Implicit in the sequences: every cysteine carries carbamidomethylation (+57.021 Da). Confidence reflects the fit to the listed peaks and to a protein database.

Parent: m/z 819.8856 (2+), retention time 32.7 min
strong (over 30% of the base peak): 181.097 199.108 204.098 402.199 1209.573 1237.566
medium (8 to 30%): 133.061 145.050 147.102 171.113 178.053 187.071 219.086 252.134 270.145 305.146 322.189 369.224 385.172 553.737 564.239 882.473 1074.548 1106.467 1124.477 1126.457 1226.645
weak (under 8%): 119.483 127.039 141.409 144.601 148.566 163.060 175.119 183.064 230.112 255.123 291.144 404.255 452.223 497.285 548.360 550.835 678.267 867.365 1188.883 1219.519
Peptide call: YREDETTQTLPTAN, highly likely, 90%
Calculated mass: 1637.7533 Da; Precursor error: +2.0 ppm; Bond coverage: 6 of 13; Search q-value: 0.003; Protein: Flagellar radial spoke protein 3 (RSP3, P12759); Order not fixed by the main ion series: Y1-D4, E5-T9
What each peak is: 133.06: y1 | 171.11: PT-CO internal | 181.10: PT-H2O internal | 187.07: y2-NH3 | 199.11: PT internal | 204.10: y2 | 230.11: TQ internal | 252.13: PTA-H2O internal | 270.15: PTA internal | 305.15: y3 | 385.17: y4-NH3 | 402.20: y4 | 553.74: b9-H2O++ | 564.24: b4 | 1106.47: b9-H2O | 1124.48: b9 | 1209.57: a10 | 1237.57: b10

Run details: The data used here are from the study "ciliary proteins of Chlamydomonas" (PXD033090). The sample comes from Chlamydomonas reinhardtii. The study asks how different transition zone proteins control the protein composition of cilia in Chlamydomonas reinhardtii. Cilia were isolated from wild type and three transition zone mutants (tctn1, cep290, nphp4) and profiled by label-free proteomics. The digest was prepared with trypsin. For these measurements the instrument was Q Exactive HF and fragmentation was done by HCD.